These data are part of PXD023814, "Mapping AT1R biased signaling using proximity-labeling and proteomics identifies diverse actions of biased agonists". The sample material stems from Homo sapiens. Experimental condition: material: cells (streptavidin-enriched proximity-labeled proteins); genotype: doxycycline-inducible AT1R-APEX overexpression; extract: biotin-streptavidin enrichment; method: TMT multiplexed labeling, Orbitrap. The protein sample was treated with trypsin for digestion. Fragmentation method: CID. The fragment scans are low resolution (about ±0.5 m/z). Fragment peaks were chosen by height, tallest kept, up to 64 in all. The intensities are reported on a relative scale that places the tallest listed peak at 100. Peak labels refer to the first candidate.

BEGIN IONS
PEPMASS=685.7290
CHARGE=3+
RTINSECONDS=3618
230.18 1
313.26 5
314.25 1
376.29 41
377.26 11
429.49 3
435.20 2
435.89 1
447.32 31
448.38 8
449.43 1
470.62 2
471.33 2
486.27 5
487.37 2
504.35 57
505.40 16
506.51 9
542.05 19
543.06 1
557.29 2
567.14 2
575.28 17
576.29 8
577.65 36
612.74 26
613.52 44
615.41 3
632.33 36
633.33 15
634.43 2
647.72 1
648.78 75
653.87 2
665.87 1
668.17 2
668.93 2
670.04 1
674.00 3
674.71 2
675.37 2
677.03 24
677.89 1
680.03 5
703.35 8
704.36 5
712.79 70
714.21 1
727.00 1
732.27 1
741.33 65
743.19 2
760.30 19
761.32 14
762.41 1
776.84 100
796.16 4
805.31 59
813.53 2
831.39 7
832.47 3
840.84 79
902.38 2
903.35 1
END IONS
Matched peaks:
- 376.29: y1
- 377.26: y1 isotope
- 447.32: y2
- 448.38: y2 isotope
- 504.35: y3
- 505.40: y3 isotope
- 542.05: b12++
- 575.28: y4
- 576.29: y4 isotope
- 577.65: b13++
- 612.74: b14++
- 615.41: y5-NH3
- 632.33: y5
- 633.33: y5 isotope
- 648.78: b15++
- 677.03: b16++
- 703.35: y6
- 704.36: y6 isotope
- 712.79: b17++
- 741.33: b18++
- 760.30: y7
- 776.84: b19++
- 805.31: b20++
- 831.39: y8
- 832.47: y8 isotope
- 840.84: b21++
Interpretation: [TMT6plex]-AAAAAAAAAAAAAAAGAGAGAK[TMT6plex]
Match confidence: 99%
Lower-ranked matches: none
Modified residues: a TMT 6/10/11-plex tag on the N-terminus and a TMT 6/10/11-plex tag on K22
Chemical formula: C82[13C]8H153N25[15N]2O27
Monoisotopic mass: 2054.1638 Da
Intensity explained: 86%
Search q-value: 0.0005
Protein: Solute carrier family 12 member 2 (SLC12A2, P55011)
Position in protein: 93-114
Organism: Homo sapiens
Measured neutral mass: 2054.165 Da